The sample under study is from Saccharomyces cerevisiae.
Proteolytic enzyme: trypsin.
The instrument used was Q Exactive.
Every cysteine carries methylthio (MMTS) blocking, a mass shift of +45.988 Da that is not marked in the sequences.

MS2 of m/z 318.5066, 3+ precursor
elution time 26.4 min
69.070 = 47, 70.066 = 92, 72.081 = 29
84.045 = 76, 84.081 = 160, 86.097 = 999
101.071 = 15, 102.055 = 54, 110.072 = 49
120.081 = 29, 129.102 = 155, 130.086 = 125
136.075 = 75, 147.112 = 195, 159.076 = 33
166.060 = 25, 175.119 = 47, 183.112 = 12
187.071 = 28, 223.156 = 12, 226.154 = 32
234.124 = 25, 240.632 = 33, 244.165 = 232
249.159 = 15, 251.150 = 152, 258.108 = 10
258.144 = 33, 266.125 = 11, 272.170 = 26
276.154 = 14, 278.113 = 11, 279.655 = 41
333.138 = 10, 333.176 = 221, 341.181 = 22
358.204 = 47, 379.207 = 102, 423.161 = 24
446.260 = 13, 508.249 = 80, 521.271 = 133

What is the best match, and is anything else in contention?
LHQELGEK
Certainty: very strong, 99%

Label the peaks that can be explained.
147.112 is y1 | 276.154 is y2 | 333.176 is y3 | 446.260 is y4 | 251.150 is b2 | 379.207 is b3 | 508.249 is b4 | 129.102 is y1-H2O | 130.086 is y1-NH3 | 258.144 is y2-H2O | 223.156 is a2 | 159.076 is internal GE-CO | 187.071 is internal GE | 258.108 is internal QE | 266.125 is internal HQ | 84.045 is imm(E-H2O) | 84.081 is imm(K-NH3) | 86.097 is imm(L/I) | 101.071 is imm(Q) | 102.055 is imm(E) | 110.072 is imm(H)

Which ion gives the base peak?
Ion imm(L/I) is the peak at m/z 86.097: the immonium ion of leucine or isoleucine.

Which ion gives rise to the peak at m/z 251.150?
m/z 251.150 = b2; the first 2 residues (LH), charge 1+.

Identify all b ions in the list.
b2, b3 and b4.

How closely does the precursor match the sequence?
The error is +0.2 ppm, given a calculated m/z of 318.5065.